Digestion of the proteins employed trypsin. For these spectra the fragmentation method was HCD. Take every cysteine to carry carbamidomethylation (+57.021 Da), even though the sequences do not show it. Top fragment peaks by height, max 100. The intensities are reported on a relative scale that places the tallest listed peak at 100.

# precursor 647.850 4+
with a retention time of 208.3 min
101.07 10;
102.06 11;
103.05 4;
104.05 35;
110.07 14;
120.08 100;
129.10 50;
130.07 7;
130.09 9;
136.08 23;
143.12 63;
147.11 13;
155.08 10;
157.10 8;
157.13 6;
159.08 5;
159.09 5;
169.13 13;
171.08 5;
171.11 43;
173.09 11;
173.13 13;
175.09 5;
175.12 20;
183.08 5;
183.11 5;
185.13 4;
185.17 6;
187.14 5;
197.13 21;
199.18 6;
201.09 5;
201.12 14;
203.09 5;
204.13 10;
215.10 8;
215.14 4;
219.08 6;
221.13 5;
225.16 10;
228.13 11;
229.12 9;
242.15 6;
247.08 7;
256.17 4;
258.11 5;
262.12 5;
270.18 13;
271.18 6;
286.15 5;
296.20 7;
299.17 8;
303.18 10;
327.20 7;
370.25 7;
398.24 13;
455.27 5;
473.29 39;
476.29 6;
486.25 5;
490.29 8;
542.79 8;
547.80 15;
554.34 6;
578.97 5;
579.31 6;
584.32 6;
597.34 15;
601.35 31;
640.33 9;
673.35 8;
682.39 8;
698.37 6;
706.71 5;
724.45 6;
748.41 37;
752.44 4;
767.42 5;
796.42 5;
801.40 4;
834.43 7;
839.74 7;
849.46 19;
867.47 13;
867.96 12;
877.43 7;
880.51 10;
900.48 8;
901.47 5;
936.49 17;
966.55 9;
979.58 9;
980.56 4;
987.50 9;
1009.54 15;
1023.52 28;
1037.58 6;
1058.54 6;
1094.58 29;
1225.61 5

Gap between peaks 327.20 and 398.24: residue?
The difference is 71.04, which corresponds to alanine (A), residue mass 71.04.

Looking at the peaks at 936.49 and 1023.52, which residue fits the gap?
The gap is 87.03, which matches serine (S), residue mass 87.03.

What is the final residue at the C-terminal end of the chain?
Arginine [R].

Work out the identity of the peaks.
101.07 [imm. Q], 104.05 [imm. M], 120.08 [imm. F], 129.10 [internal VG-CO], 143.12 [a2], 157.10 [internal VG], 159.08 [internal TG], 171.11 [b2], 175.09 [internal MA-CO], 175.12 [y1], 203.09 [internal MA], 215.10 [internal VD], 219.08 [internal DM-CO], 228.13 [internal VGA], 242.15 [internal IQ], 247.08 [internal DM], 270.18 [b3], 286.15 [y2-NH3], 299.17 [internal QGI], 303.18 [y2], 327.20 [b4], 370.25 [a5], 398.24 [b5], 455.27 [y4-H2O], 473.29 [y4], 490.29 [b11^2], 584.32 [y5-NH3], 601.35 [y5], 682.39 [b15^2], 724.45 [b8], 748.41 [y6], 849.46 [y7], 936.49 [y8], 979.58 [b11], 1023.52 [y9], 1225.61 [y11]

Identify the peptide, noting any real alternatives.
GLVGAVARPTGGIVDMASSTFQGIQR
Certainty: almost certain

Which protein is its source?
Intermembrane lipid transfer protein VPS13C (VPS13C, Q709C8), residues 3558 to 3583.

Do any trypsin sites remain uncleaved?
The peptide contains none.